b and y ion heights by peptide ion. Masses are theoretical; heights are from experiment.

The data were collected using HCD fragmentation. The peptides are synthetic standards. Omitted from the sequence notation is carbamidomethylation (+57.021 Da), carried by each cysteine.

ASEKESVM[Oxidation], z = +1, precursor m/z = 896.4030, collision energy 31
166.0532	24	y1
288.1190	7	b3
416.2140	32	b4
481.1963	8	y4
545.2566	100	b5
609.2913	34	y5
632.2886	69	b6
731.3570	68	b7
738.3339	14	y6

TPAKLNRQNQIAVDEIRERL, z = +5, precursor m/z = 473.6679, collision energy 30
132.1019	11	y1
199.1077	3	b2
270.1448	2	b3
287.1770	3	y4^2
288.2030	2	y2
341.8613	6	b9^3
343.7190	16	y5^2
384.5475	6	b10^3
408.2403	14	y6^2
417.2456	4	y3
422.2422	2	b11^3
455.2669	2	b8^2
465.7538	14	y7^2
512.2883	10	b9^2
515.2880	36	y8^2
517.2864	4	b14^3
550.8066	100	y9^2
576.3176	26	b10^2
607.3486	13	y10^2
618.6696	10	y15^3
632.8597	3	b11^2
656.3642	14	y16^3
699.0626	14	y17^3
722.7416	13	y18^3

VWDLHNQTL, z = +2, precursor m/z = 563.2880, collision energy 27
132.1019	20	y1
233.1496	27	y2
286.1550	47	b2
401.1819	15	b3
447.2169	14	b7^2
497.7407	18	b8^2
513.7538	13	y8^2
612.3100	11	y5
651.3250	5	b5
725.3940	18	y6
765.3679	8	b6
840.4210	100	y7
893.4265	27	b7
994.4741	18	b8
1026.5004	37	y8

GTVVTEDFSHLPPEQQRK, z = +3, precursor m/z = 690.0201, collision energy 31
147.1128	2	y1
159.0764	11	b2
258.1448	14	b3
303.2139	1	y2
357.2133	6	b4
393.2169	2	y6^2
441.7432	18	y7^2
458.2609	1	b5
537.2485	2	b10^2
559.3311	5	y4
566.8147	1	y9^2
587.3035	1	b6
610.3307	2	y10^2
683.8649	8	y11^2
690.8433	27	b13^2
741.3784	9	y12^2
785.4265	13	y6
805.8997	15	y13^2
856.4235	71	y14^2
882.4792	100	y7
905.9578	45	y15^2
955.4919	12	y16^2
995.5632	11	y8

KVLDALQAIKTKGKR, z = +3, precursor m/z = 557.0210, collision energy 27
175.1190	11	y1
228.1707	9	b2
295.1927	2	y5^2
341.2547	3	b3
359.2401	3	y6^2
360.2354	3	y3
384.7343	2	b7^2
415.7822	3	y7^2
420.2529	1	b8^2
451.3007	2	y8^2
456.2816	5	b4
488.3304	3	y4
515.3300	4	y9^2
527.3188	3	b5
571.8720	5	y10^2
589.3780	11	y5
591.3663	2	b11^2
607.3906	17	y11^2
640.4028	3	b6
655.4138	2	b12^2
664.9041	23	y12^2
717.4730	9	y6
721.4461	100	y13^2
747.9719	5	b14^2
768.4614	2	b7
770.9803	64	y14^2
830.5571	2	y7
839.4985	4	b8
901.5942	2	y8
952.5826	4	b9

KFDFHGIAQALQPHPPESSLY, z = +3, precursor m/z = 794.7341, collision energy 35
182.0812	100	y1
276.1707	11	b2
295.1652	22	y2
338.1661	5	b5^2
366.6768	15	b6^2
391.1976	6	b3
423.2189	9	b7^2
458.7374	10	b8^2
522.7667	19	b9^2
538.2660	3	b4
558.2853	28	b10^2
614.8273	6	b11^2
675.3250	22	b5
678.8566	6	b12^2
695.3246	4	y6
732.3464	15	b6
769.3859	3	y14^2
792.3774	42	y7
795.9124	7	b14^2
844.4388	3	b15^2
845.4304	18	b7
916.4676	16	b8
1026.4891	21	y9
1044.5261	17	b9
1101.0605	3	b20^2
1115.5632	11	b10
1154.5476	3	y10
1228.6473	8	b11

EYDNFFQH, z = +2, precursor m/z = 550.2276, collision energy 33
156.0768	100	y1
284.1353	23	y2
293.1132	5	b2
431.2037	52	y3
578.2722	31	y4
669.2515	2	b5
692.3151	20	y5
807.3420	35	y6
970.4053	3	y7

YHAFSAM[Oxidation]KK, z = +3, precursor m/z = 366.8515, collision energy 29
147.1128	23	y1
247.1438	14	y4^2
275.2078	27	y2
301.1295	100	b2
364.1940	21	y6^2
372.1666	61	b3
399.7126	21	y7^2
422.2432	27	y3
468.2420	30	y8^2
493.2803	15	y4
519.2350	17	b4
580.3123	56	y5
727.3807	11	y6
798.4178	14	y7